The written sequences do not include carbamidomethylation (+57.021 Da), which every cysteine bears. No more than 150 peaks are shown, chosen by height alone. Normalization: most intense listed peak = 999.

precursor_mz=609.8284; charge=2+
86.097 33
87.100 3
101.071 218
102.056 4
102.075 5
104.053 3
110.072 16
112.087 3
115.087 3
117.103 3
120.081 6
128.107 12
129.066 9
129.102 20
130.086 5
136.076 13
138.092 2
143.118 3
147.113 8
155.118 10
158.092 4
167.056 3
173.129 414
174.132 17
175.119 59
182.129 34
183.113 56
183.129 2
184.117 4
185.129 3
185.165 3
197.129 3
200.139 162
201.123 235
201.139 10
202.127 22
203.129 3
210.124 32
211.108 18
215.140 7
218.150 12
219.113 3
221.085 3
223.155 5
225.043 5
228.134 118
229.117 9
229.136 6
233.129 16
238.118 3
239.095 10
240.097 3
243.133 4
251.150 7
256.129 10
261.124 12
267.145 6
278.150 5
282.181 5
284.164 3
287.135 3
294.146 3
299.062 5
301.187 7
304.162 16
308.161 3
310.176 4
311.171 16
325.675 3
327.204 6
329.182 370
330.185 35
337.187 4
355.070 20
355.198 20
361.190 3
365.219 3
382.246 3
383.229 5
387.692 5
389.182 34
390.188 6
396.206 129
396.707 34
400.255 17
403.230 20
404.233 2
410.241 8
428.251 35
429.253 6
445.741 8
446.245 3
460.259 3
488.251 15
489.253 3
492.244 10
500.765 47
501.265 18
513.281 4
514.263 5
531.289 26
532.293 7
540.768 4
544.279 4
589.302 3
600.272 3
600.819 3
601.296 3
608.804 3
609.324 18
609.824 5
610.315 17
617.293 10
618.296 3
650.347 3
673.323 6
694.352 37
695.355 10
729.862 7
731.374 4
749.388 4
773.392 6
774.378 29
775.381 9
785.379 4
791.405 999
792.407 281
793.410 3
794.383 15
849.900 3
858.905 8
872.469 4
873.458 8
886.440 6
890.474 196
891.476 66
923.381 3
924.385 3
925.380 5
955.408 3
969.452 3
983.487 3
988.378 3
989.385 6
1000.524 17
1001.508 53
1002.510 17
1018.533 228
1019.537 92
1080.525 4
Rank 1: TVQVPYQVER
ID confidence: almost certain
Could also be: -
Chemical formula: C54H87N15O17; Precursor error: +1.5 ppm; Protein: RH04334p (Vajk2, Q8SZM2); Position in protein: 89-98; Neutral mass: 1217.642 Da
Peak identities: 101.071 (imm(Q)), 102.056 (imm(E)), 102.075 (imm(Q) isotope), 112.087 (imm(R-NH3)), 136.076 (imm(Y)), 158.092 (y1-NH3), 173.129 (a2), 174.132 (a2 isotope), 175.119 (y1), 183.113 (b2-H2O), 184.117 (b2-H2O isotope), 197.129 (internal VP), 200.139 (internal VQ-CO), 201.123 (b2), 202.127 (b2 isotope), 203.129 (b2 2nd isotope), 211.108 (internal VE-H2O), 228.134 (internal VQ), 229.117 (internal VE), 229.136 (internal VQ isotope), 233.129 (internal PY-CO), 261.124 (internal PY), 287.135 (y2-NH3), 301.187 (a3), 304.162 (y2), 311.171 (b3-H2O), 327.204 (internal VQV), 329.182 (b3), 330.185 (b3 isotope), 387.692 (y6-NH3++), 389.182 (internal PYQ), 390.188 (internal PYQ isotope), 396.206 (y6++), 396.707 (y6++ isotope), 400.255 (a4), 403.230 (y3), 404.233 (y3 isotope), 410.241 (b4-H2O), 428.251 (b4), 429.253 (b4 isotope), 445.741 (y7++), 446.245 (y7++ isotope), 488.251 (internal QVPY), 489.253 (internal QVPY isotope), 500.765 (y8-H2O++), 501.265 (y8-H2O++ isotope), 513.281 (y4-H2O), 514.263 (y4-NH3), 531.289 (y4), 532.293 (y4 isotope), 600.819 (parent-H2O++), 609.824 (parent++), 617.293 (internal PYQVE), 618.296 (internal PYQVE isotope), 694.352 (y5), 695.355 (y5 isotope), 773.392 (y6-H2O), 774.378 (y6-NH3), 775.381 (y6-NH3 isotope), 791.405 (y6), 792.407 (y6 isotope), 793.410 (y6 2nd isotope), 872.469 (y7-H2O), 890.474 (y7), 891.476 (y7 isotope), 1000.524 (y8-H2O), 1001.508 (y8-NH3), 1002.510 (y8-NH3 isotope), 1018.533 (y8), 1019.537 (y8 isotope)

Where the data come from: The analysed material came from Drosophila melanogaster. Digestion was done with trypsin. Tandem mass spectra were obtained on Q Exactive.